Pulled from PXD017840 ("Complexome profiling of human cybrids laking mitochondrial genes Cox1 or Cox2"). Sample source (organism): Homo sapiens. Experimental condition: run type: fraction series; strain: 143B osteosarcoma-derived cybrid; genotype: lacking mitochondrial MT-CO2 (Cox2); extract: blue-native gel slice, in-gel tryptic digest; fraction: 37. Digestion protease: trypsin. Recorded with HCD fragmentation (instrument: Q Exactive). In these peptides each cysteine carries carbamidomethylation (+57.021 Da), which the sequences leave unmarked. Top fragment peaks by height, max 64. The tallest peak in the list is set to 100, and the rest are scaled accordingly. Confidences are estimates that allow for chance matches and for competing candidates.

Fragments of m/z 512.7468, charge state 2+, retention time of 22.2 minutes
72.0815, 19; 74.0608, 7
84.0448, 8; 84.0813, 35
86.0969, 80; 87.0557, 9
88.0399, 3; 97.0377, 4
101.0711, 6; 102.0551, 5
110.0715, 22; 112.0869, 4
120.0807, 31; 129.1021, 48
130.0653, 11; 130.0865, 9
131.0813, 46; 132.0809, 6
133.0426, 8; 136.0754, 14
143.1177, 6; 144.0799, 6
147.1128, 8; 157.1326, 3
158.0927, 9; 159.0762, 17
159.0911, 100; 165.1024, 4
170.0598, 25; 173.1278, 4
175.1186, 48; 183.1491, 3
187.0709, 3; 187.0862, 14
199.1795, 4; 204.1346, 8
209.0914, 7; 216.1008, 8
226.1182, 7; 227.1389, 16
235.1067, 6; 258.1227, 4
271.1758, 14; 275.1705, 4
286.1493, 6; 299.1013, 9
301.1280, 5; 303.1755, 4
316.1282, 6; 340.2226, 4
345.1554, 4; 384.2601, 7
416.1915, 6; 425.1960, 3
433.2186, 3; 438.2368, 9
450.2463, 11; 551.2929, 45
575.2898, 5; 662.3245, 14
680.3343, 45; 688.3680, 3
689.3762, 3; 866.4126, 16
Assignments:
y1: 175.1186
y2: 303.1755
y3: 450.2463
y4: 551.2929
y5: 680.3343
y6: 866.4126
b2: 159.0762
b3: 345.1554
y1-NH3: 158.0927
y2-NH3: 286.1493
y3-NH3: 433.2186
y5-H2O: 662.3245
y6-NH3 2+: 425.1960
a2: 131.0813
internal AW: 258.1227
internal WE: 316.1282
Imm-T: 74.0608
Imm-E-H2O: 84.0448
Imm-Q: 101.0711
Imm-E: 102.0551
Imm-R-NH3: 112.0869
Imm-F: 120.0807
Imm-W: 159.0911
Best match: SAWETFQR (0.99)
Chemical formula: C46H65N13O14; Share of listed intensity explained: 49%; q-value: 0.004; Source protein: Laminin subunit beta-1 (LAMB1, P07942); Residues: 729-736; Taxon: Homo sapiens; Order not fixed by the main ion series: S1-A2